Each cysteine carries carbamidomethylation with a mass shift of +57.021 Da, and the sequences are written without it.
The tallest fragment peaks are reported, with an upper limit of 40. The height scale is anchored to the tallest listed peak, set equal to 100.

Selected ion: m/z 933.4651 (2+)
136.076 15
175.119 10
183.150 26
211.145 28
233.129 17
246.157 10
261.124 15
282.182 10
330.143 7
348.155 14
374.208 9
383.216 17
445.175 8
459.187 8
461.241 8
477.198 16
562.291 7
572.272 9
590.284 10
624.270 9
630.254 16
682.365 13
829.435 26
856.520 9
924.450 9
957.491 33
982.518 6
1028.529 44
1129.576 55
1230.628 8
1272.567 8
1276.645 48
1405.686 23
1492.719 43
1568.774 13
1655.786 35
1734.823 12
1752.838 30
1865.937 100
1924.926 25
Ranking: {"LPYSEFTAQFS(fo)ALHAR": 0.85}
Elemental formula: C86H124N22O25 | Mass error: +2.6 ppm | Share of listed intensity explained: 73% | Bond coverage: 13 of 15 | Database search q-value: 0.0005 | Protein match: Biotin carboxylase (SMACR_09567, A0A8S8ZG96) | Residues: 830-845 | Taxon: Sordaria macrospora | Neutral mass: 1864.916 Da | Order not shown by the fragments: S11-L13
Interpreted peaks: 1129.576 -> y(10) | 1276.645 -> y(11) | 1028.529 -> y(9) | 1492.719 -> y(13) | 1655.786 -> y(14) | 957.491 -> y(8) | 1752.838 -> y(15) | 211.145 -> b(2) | 829.435 -> y(7) | 183.150 -> a(2) | 1405.686 -> y(12) | 233.129 -> int. PY-CO | 383.216 -> y(3) | 477.198 -> int. PYSE | 136.076 -> imm. Y | 261.124 -> int. PY | 348.155 -> int. PYS | 682.365 -> y(6) | 1734.823 -> y(15)-H2O | 590.284 -> b(5) | 175.119 -> y(1) | 246.157 -> y(2) | 624.270 -> int. PYSEF | 572.272 -> b(5)-H2O | 374.208 -> b(3) | 461.241 -> b(4) | 562.291 -> a(5) | 330.143 -> int. PYS-H2O

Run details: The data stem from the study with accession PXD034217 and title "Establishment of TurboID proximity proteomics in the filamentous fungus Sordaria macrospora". The sample was obtained from Sordaria macrospora. Experimental condition: material: mycelium; medium: Sordaria Westergaard's medium with 50 nM biotin and 40 mg/L arginine; time: 4 days growth; treatment: biotin boost 10 µM, 30 min; extract: biotin affinity purification (Strep-Tactin). Proteins were digested with trypsin. The data come from Q Exactive HF. Multiply charged fragments may be listed at their singly charged m/z, since the data were charge-deconvoluted.